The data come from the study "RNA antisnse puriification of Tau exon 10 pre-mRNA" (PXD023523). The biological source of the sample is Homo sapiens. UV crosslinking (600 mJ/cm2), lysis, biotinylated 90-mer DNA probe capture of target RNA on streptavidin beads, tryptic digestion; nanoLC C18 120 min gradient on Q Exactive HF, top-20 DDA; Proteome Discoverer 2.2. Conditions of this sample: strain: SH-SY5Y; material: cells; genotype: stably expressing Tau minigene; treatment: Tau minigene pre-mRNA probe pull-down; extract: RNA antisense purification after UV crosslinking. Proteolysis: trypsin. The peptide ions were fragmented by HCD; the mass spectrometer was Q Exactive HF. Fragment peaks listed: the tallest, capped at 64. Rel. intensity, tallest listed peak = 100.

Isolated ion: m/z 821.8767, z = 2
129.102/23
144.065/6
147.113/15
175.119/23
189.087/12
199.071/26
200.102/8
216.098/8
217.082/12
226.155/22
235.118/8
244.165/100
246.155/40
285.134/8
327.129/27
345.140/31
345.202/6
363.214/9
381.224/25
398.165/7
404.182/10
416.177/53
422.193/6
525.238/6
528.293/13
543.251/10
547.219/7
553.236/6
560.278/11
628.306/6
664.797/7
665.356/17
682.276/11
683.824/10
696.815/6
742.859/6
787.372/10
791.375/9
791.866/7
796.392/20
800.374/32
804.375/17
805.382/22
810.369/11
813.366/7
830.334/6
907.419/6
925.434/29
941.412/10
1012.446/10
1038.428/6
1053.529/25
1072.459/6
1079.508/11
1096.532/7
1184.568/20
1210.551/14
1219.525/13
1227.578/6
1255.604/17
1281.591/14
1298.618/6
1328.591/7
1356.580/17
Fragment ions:
147.113: y1 +K
244.165: y2 +P
381.224: y3 +H
528.293: y4 +F
665.356: y5 +H
796.392: y6 +M
925.434: y7 +E
1096.532: y8 +K(+43.01)
1227.578: y9 +M
1298.618: y10 +A
217.082: b2 +DT
345.140: b3 +Q
416.177: b4 +A
547.219: b5 +M
129.102: y1-H2O
226.155: y2-H2O
363.214: y3-H2O
907.419: y7-H2O
1079.508: y8-NH3
1210.551: y9-NH3
1281.591: y10-NH3
199.071: b2-H2O
327.129: b3-H2O
398.165: b4-H2O
830.334: b7-NH3
189.087: a2
813.366: precursor-NH3++
200.102: QA internal
235.118: HP internal
285.134: HF internal
422.193: HFH internal
553.236: MHFH internal
ID: DTQAMK(+43.01)EMHFHPK (very likely)
Mods: carbamylation on K6 | Formula: C70H107N21O21S2 | Protein: Pyruvate carboxylase, mitochondrial (PC, P11498) | Protein positions: 1091-1103 | Measured neutral mass: 1641.739 Da